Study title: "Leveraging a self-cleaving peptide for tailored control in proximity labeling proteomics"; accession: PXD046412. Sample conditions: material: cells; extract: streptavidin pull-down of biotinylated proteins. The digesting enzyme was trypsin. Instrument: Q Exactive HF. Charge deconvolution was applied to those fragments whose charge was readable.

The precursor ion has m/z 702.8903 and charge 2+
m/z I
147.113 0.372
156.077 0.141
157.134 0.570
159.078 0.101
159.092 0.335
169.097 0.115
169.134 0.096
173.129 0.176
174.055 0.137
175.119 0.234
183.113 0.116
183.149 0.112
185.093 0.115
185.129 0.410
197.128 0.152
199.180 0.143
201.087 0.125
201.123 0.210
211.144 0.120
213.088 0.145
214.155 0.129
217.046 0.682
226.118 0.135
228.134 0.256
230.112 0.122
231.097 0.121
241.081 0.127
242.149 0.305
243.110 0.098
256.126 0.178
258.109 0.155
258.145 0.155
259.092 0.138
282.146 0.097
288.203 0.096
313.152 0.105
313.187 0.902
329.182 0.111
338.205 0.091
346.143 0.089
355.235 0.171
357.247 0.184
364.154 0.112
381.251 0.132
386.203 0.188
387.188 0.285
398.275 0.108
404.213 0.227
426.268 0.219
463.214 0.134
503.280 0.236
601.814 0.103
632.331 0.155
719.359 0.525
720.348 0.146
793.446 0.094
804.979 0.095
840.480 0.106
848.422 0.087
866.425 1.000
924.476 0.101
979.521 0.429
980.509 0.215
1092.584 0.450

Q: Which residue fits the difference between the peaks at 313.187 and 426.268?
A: With a residue mass of 113.084, leucine or isoleucine (L/I) matches the gap of 113.081.

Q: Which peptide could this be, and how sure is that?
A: ALQLLFSEVQEK, 99%

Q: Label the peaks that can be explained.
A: y1 = 147.113; y3 = 404.213; y4 = 503.280; y5 = 632.331; y6 = 719.359; y7 = 866.425; y8 = 979.521; y9 = 1092.584; b2 = 185.129; b3 = 313.187; b4 = 426.268; y2-H2O = 258.145; y3-H2O = 386.203; y3-NH3 = 387.188; y7-H2O = 848.422; y10-H2O(2+) = 601.814; a2 = 157.134; a4 = 398.275; internal LQ-CO = 214.155; internal VQ = 228.134; internal QE-CO = 230.112; internal LQ = 242.149; internal QE = 258.109; internal LQL = 355.235

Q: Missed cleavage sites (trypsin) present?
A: Zero missed sites.

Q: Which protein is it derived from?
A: Kinesin-like protein KIFC3 (KIFC3, Q9BVG8), residues 551 to 562.